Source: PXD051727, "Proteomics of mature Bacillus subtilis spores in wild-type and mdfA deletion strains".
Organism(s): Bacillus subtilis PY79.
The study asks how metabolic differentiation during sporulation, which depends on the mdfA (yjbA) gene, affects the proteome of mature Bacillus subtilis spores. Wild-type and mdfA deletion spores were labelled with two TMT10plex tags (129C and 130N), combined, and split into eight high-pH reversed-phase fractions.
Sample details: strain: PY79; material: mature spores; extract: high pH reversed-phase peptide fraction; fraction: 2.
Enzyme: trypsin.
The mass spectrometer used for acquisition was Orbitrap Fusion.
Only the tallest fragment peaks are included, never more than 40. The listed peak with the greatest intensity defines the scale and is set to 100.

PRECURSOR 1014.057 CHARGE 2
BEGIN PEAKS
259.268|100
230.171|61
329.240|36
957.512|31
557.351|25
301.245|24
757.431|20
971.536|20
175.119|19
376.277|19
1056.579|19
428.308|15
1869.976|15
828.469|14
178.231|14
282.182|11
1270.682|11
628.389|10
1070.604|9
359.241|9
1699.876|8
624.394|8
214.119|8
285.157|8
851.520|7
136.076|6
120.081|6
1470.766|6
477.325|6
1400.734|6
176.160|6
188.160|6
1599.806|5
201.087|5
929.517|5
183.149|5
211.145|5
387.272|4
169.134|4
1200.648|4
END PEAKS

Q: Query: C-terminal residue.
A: That is arginine (R).

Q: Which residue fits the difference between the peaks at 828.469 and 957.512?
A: Peak-to-peak difference 129.043; matches glutamate (E), residue mass 129.043.

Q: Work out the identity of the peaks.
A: 175.119 -> y1; 183.149 -> internal PL-CO; 201.087 -> internal EA; 211.145 -> internal PL; 230.171 -> intact tag; 282.182 -> internal PLA; 301.245 -> a1; 329.240 -> b1; 359.241 -> y3; 428.308 -> b2; 557.351 -> b3; 628.389 -> b4; 757.431 -> b5; 828.469 -> b6; 929.517 -> a7; 957.512 -> b7; 971.536 -> y9; 1056.579 -> b8; 1070.604 -> y10; 1270.682 -> y12; 1470.766 -> y14; 1599.806 -> y15

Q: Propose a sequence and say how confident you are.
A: [+229.1629]-VVEAEAEVPLAMAEALR, probability 0.99

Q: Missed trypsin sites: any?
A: The peptide contains none.

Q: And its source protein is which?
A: Flotillin-like protein FloA (floA, P54466), residues 276 to 292.

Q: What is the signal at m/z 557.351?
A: m/z 557.351 = b3; the first 3 residues (VVE), charge 1+.